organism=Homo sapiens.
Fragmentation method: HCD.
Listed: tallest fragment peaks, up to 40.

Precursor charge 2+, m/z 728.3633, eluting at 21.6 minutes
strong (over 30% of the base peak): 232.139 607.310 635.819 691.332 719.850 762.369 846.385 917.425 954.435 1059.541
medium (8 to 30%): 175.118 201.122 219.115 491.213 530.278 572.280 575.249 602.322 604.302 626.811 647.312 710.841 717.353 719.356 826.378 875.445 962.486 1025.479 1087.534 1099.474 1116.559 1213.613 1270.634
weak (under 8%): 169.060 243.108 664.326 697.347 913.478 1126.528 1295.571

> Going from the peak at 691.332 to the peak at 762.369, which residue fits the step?
Subtraction gives 71.037, which matches the residue mass of alanine (A) (71.037).

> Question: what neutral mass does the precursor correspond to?
The value is 1454.712 Da, the product of (m/z − 1.00728) and 2.

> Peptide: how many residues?
Peptide length = 16 residues.

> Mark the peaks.
mz,ion
175.118,y1
232.139,y2
604.302,y6
691.332,y7
762.369,y8
962.486,y10
1059.541,y11
530.278,y11++
1116.559,y12
1213.613,y13
607.310,y13++
1270.634,y14
635.819,y14++
243.108,b3
626.811,y14-H2O++
169.060,b2-NH3
719.356,prec-H2O++
719.850,prec-NH3++
201.122,int SI

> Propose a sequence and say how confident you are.
GQGPGPSIASLGSDGR
Confidence: 0.99

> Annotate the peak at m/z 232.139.
m/z 232.139 is assigned as y2, that is, the last 2 residues (GR), charge 1+.

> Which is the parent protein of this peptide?
Integrator complex assembly factor WDR73 (WDR73, Q6P4I2), residues 234 to 249.

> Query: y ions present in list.
y1, y2, y6, y7, y8, y10, y11, y12, y13 and y14.

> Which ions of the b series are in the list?
b3.